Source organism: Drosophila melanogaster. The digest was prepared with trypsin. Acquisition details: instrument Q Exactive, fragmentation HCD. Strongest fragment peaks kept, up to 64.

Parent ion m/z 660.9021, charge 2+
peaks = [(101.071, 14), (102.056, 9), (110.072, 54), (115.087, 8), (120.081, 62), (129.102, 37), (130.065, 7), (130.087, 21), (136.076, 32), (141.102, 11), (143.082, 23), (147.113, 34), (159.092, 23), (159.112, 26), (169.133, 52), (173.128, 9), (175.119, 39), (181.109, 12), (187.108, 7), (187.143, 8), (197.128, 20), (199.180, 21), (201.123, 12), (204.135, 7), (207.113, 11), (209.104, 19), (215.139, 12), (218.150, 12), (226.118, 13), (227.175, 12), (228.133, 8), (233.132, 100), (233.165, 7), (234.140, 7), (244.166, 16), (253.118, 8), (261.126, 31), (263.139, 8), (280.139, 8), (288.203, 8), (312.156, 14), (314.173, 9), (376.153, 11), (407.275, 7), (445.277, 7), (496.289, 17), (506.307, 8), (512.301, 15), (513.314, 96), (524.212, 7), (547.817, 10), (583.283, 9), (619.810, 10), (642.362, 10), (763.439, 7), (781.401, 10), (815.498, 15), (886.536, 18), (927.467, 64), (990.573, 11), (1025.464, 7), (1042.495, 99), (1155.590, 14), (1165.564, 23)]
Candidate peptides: {"LIAHAGSLINLAK": "99%"}
Mods: none; Chemical formula: C60H105N17O16; Mass error: -2.2 ppm; Share of listed intensity explained: 22%; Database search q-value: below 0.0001; Observed mass: 1319.790 Da
Fragment ions:
y1 147.113
y2 218.150
y4 445.277
y8 815.498
y9 886.536
y10++ 512.301
y11++ 547.817
b2 227.175
b5 506.307
b8 763.439
b10 990.573
y1-H2O 129.102
y1-NH3 130.087
y2-NH3 201.123
a2 199.180
Imm-H 110.072